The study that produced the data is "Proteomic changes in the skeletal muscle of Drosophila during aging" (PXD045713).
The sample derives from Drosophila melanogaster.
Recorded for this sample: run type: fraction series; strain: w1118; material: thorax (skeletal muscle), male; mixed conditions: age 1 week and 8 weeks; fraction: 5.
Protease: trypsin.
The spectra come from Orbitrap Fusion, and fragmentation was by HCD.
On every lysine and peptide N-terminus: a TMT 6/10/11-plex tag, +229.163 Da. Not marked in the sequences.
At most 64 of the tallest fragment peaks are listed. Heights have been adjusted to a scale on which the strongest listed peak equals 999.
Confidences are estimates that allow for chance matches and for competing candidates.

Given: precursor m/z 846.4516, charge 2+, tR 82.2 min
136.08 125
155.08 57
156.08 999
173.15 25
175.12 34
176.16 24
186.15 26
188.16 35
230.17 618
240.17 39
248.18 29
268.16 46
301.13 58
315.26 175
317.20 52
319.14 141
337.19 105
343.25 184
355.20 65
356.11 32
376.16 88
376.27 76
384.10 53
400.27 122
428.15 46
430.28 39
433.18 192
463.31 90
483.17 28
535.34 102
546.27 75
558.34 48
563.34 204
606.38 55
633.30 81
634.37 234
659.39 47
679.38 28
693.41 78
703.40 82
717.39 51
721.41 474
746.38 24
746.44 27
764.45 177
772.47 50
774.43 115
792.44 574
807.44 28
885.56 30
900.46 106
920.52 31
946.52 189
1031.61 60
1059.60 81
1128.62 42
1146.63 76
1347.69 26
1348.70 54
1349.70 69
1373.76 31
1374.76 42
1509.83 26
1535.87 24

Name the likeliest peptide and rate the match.
IGYASAPGLSLGGYH
Reliability: confident
Could also be: nothing close

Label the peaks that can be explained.
y1 156.08 | y2 319.14 | y3 376.16 | y4 433.18 | y5 546.27 | y6 633.30 | y7 746.38 | y9 900.46 | b1 343.25 | b2 400.27 | b3 563.34 | b4 634.37 | b5 721.41 | b6 792.44 | b8 946.52 | b9 1059.60 | b10 1146.63 | b13 1373.76 | y2-H2O 301.13 | b5-H2O 703.40 | b6-H2O 774.43 | b10-H2O 1128.62 | a1 315.26 | a3 535.34 | a4 606.38 | a5 693.41 | a6 764.45 | a9 1031.61 | int PG 155.08 | int PGL 268.16 | int PGLS 355.20 | imm(Y) 136.08 | whole tag 230.17 | b13 iso1 1374.76

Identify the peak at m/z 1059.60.
For m/z 1059.60, the assignment is b9: the first 9 residues (IGYASAPGL), charge 1+.

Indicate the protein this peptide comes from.
IP07124p (CG15008, Q4V5H9), residues 188 to 202; it is shared, with other genes numbering 1.